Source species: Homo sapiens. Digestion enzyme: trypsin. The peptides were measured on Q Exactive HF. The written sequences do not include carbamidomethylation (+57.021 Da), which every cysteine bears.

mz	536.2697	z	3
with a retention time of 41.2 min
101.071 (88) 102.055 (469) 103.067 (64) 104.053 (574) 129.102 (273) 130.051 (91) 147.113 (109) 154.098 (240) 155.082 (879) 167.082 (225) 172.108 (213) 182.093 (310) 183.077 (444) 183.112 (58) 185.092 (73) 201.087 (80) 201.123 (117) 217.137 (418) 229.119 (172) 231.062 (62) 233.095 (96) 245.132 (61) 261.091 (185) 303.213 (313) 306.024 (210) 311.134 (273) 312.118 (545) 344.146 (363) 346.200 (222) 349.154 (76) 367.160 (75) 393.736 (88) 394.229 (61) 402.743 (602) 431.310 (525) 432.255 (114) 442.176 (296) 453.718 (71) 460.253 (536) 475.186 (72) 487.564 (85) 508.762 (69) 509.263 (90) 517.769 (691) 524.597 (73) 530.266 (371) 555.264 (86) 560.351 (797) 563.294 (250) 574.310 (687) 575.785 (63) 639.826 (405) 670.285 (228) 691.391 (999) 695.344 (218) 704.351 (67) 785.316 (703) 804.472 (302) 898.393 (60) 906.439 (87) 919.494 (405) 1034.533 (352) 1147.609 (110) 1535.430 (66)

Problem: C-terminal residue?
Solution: Lysine, K.

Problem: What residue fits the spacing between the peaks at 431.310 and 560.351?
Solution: The spacing comes out at 129.041. That corresponds to glutamate (E), residue mass 129.043.

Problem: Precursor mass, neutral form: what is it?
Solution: Neutral mass = 3 × (m/z − 1.00728) = 1605.787 Da.

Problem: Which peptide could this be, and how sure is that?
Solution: QAEMLDDLMEKRK [confident, 99%]

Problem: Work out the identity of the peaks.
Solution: 101.071 a1 | 102.055 immonium E | 104.053 immonium M | 129.102 y1-18 | 147.113 y1 | 172.108 a2 | 182.093 b2-18 | 183.077 b2-17 | 201.087 internal-AE | 201.123 internal-LD-28 | 217.137 internal-ML-28 | 229.119 internal-LD | 231.062 internal-DD | 233.095 internal-EM-28 | 245.132 internal-ML | 261.091 internal-EM | 303.213 y2 | 311.134 b3-18 | 312.118 b3-17 | 344.146 internal-LDD | 346.200 y5^2 | 393.736 y6-18^2 | 394.229 y6-17^2 | 402.743 y6^2 | 431.310 y3 | 442.176 b4-18 | 460.253 y7^2 | 475.186 internal-MLDD | 508.762 y8-18^2 | 509.263 y8-17^2 | 517.769 y8^2 | 530.266 precursor-18^3 | 555.264 b5-18 | 560.351 y4 | 574.310 y9^2 | 639.826 y10^2 | 670.285 b6-18 | 691.391 y5 | 695.344 y11-18^2 | 704.351 y11^2 | 785.316 b7-18 | 804.472 y6 | 898.393 b8-18 | 919.494 y7 | 1034.533 y8 | 1147.609 y9

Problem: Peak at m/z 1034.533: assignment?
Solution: m/z 1034.533 is y8: the last 8 residues (DDLMEKRK), charge 1+.